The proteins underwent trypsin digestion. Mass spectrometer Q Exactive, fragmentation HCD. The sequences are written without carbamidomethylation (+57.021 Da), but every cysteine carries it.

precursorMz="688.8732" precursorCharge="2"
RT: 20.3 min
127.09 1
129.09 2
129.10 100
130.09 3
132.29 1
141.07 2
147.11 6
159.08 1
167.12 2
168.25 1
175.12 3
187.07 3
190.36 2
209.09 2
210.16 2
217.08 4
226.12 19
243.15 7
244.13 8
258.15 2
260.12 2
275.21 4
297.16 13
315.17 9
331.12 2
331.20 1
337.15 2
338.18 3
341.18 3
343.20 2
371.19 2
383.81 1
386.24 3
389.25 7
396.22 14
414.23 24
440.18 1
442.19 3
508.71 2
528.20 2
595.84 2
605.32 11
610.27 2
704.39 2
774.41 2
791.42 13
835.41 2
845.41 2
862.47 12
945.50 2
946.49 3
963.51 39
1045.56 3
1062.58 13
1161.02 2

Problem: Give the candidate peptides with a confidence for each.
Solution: ADKVTASVSENKK
Est. probability: 0.99
Other candidates: none close

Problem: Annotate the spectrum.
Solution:
- y1-H2O, 129.10
- y1-NH3, 130.09
- y1, 147.11
- a2, 159.08
- b2, 187.07
- int SE, 217.08
- int NK, 243.15
- int DK, 244.13
- int ASV, 258.15
- int TAS, 260.12
- y2, 275.21
- b3-H2O, 297.16
- b3, 315.17
- int SEN, 331.12
- int DKV, 343.20
- a4, 386.24
- y3, 389.25
- b4, 414.23
- y11++, 595.84
- y5, 605.32
- y6, 704.39
- y7-NH3, 774.41
- y7, 791.42
- y8, 862.47
- y9-H2O, 945.50
- y9-NH3, 946.49
- y9, 963.51
- y10-NH3, 1045.56
- y10, 1062.58